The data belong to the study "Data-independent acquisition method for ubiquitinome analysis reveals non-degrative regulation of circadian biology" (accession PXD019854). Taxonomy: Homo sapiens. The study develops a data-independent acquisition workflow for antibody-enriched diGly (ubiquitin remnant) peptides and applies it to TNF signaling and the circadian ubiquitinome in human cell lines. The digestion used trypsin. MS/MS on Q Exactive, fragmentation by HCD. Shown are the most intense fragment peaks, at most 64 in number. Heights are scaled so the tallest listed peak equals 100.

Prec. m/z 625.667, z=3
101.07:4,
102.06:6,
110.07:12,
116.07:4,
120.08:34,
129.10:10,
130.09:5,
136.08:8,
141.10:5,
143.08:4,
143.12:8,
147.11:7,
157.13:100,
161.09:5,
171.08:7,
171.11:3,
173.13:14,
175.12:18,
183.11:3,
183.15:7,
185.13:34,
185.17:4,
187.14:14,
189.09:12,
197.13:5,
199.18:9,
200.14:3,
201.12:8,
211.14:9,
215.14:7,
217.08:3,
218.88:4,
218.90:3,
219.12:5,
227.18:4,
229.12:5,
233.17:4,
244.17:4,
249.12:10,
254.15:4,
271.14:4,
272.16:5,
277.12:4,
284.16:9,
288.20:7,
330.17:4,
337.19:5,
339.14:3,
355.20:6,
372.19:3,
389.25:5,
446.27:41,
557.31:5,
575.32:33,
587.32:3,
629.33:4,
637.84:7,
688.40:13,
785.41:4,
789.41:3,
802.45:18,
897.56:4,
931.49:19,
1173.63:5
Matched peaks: 175.12 -> y1 | 288.20 -> y2 | 389.25 -> y3 | 446.27 -> y4 | 575.32 -> y5 | 688.40 -> y6 | 802.45 -> y7 | 931.49 -> y8 | 1173.63 -> y9 | 587.32 -> y9^2 | 637.84 -> y10^2 | 185.13 -> b2 | 272.16 -> b3 | 557.31 -> y5-18 | 785.41 -> y7-17 | 629.33 -> y10-17^2 | 254.15 -> b3-18 | 355.20 -> b4-18 | 157.13 -> a2 | 244.17 -> a3 | 161.09 -> internal-ST-28 | 171.08 -> internal-ST-18 | 173.13 -> internal-LS-28 | 183.11 -> internal-LS-18 | 187.14 -> internal-TL-28 | 189.09 -> internal-ST | 197.13 -> internal-TL-18 | 201.12 -> internal-LS | 215.14 -> internal-TL | 217.08 -> internal-DT | 229.12 -> internal-LD | 330.17 -> internal-TLD | 372.19 -> internal-K[+114.0429]E | 102.06 -> imm. E
Candidate peptides: {"ALSTLDTK[+114.0429]ENLEGTLR": 0.99}
Modified residues: a diglycine remnant of ubiquitin on K8 | Calculated monoisotopic mass: 1873.9745 Da | Share of listed intensity explained: 68% | Protein: LIM domain kinase 2 (LIMK2, P53671) | Cleavage: one end was not made by the enzyme | Order not fixed by the main ion series: A1-L2, T4-D6